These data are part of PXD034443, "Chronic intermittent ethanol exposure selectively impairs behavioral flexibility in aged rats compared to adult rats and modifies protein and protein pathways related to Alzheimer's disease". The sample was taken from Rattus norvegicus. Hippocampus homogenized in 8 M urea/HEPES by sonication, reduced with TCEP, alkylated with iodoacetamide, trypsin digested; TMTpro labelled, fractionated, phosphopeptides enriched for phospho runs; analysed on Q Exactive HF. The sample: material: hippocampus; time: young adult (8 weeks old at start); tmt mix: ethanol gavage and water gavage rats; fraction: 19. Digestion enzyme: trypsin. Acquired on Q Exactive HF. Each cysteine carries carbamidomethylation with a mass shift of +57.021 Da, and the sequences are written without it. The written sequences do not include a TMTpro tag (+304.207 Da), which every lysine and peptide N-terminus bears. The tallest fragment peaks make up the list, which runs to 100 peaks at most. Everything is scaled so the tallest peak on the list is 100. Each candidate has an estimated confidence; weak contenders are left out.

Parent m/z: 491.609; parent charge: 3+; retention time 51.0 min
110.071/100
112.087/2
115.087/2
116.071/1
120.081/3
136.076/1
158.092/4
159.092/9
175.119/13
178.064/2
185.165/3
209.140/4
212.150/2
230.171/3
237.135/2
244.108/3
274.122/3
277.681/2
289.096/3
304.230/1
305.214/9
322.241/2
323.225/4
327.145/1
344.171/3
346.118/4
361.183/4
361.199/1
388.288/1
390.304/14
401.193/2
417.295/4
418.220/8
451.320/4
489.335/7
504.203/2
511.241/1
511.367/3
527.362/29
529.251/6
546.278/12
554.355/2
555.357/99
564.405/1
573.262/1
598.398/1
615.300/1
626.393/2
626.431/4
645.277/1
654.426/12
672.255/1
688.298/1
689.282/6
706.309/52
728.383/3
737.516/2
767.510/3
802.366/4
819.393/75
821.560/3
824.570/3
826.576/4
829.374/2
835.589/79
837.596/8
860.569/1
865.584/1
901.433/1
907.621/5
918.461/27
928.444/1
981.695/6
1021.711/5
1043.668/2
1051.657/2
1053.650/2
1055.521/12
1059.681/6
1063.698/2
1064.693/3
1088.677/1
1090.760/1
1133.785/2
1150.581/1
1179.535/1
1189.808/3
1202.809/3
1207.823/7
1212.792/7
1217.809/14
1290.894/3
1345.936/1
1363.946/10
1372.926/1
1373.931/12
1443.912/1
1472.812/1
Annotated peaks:
mz,ion
110.071,imm(H)
112.087,imm(R-NH3)
158.092,y1-NH3
159.092,imm(W)
175.119,y1
209.140,int HV-CO
237.135,int HV
244.108,int GW
274.122,int LC
289.096,int CQ
305.214,intact tag
344.171,y2-NH3
346.118,int CQG
361.199,y2
390.304,a1
401.193,y3-NH3
418.220,y3
527.362,a2
529.251,y4-NH3
546.278,y4
555.357,b2
626.431,a3
654.426,b3
689.282,y5-NH3
706.309,y5
767.510,b4
802.366,y6-NH3
819.393,y6
901.433,y7-NH3
918.461,y7
1055.521,y8
1472.812,precursor
Match: LHVLCQGWR
Match confidence: 99%
Elemental formula: C60[13C]7H106N18[15N]2O15S
Calculated mass: 1471.8043 Da
Explained intensity: 66%
Bonds covered: 8 of 8
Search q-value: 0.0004
Neutral mass: 1471.805 Da
Residues the ladder does not order: none